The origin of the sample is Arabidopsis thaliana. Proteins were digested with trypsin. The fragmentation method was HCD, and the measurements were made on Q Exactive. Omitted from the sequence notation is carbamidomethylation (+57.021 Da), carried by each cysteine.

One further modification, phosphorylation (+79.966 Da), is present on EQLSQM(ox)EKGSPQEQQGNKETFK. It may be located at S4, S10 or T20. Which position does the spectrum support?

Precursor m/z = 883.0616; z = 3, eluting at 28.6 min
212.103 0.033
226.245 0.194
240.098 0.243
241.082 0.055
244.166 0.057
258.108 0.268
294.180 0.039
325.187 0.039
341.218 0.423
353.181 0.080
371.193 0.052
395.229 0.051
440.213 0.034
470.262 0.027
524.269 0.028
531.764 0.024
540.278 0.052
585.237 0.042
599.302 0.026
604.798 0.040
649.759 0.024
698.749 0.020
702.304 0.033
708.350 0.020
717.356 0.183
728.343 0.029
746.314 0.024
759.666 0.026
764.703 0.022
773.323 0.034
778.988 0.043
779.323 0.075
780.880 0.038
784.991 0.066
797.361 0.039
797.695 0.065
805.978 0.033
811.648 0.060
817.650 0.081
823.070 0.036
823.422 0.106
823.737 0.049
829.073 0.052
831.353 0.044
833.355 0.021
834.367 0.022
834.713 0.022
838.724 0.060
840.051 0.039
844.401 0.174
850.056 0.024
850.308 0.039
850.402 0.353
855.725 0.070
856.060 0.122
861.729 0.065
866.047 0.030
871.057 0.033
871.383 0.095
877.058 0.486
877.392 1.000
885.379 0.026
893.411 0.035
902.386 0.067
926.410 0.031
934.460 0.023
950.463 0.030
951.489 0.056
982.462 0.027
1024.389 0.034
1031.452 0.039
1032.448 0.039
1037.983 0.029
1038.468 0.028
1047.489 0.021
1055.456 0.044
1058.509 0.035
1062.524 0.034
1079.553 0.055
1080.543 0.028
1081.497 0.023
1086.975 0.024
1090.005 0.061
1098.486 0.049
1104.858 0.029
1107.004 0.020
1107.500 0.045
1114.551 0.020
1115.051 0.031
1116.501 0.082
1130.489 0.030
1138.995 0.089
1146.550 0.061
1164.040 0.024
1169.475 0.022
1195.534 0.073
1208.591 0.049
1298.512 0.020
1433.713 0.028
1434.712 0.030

Modification site S10, peptide EQLSQM(ox)EKGS(ph)PQEQQGNKETFK. Agreement with y15++ at 893.411 and y17++ at 1031.452 is found for S10 but not for S4. S10 accounts for y12++ at 717.356, y7 at 823.422 and y8 at 951.489, which T20 cannot do.

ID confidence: 99%
Ion assignments: 877.39 p-NH3+++ | 877.06 p-H2O+++ | 850.40 p-H3PO4+++ | 258.11 b2 | 240.10 b2-H2O | 717.36 y12++ | 823.42 y7 | 1139.00 y19++ | 1116.50 b10-H3PO4 | 353.18 b3-H2O | 1195.53 y20++ | 797.70 y20+++ M+1 | 861.73 p-CH4SO+++ | 1090.01 y19-H3PO4++ | 1146.55 y20-H3PO4++ | 951.49 y8 | 241.08 b2-NH3 | 1079.55 y9 | 540.28 y9++ | 371.19 b3 | 395.23 y3 | 1208.59 y10 | 1107.50 y19-CH4SO++ M+1 | 604.80 y10++ | 840.05 y21+++ | 294.18 y2 | 1031.45 y17++ | 797.36 y20+++ | 893.41 y15++ | 1062.52 y9-NH3 | 440.21 b4-H2O | 1130.49 y19-NH3++ | 1434.71 y12 M+1 | 1433.71 y12 | 524.27 y4 | 982.46 y17-H3PO4++ | 759.67 y19+++ | 531.76 y9-NH3++ | 1086.98 y18-NH3++ | 934.46 y8-NH3 | 1107.00 y19-CH4SO++ | 708.35 y12-H2O++